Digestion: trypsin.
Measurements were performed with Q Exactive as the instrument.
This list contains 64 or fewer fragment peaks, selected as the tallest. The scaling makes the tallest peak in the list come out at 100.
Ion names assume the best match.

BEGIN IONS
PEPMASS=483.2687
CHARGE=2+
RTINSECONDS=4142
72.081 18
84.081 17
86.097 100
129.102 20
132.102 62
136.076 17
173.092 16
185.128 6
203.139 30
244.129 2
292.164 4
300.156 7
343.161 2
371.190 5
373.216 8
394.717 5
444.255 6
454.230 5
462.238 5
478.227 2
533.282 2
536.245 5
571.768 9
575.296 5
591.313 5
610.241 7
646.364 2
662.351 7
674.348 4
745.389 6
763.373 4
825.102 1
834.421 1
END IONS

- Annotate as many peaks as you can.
    86.097 immonium L/I
  132.102 y1
  203.139 y2
  84.081 immonium K-NH3
  136.076 immonium Y
  173.092 int. AT
  662.351 b6
  300.156 int. DAL
  745.389 b7-H2O
  185.128 y2-H2O
  371.190 int. DALA
  591.313 b5
  292.164 b2
  478.227 b4
  244.129 int. KD

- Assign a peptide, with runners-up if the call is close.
  YKDALATAI (very strong, 99%)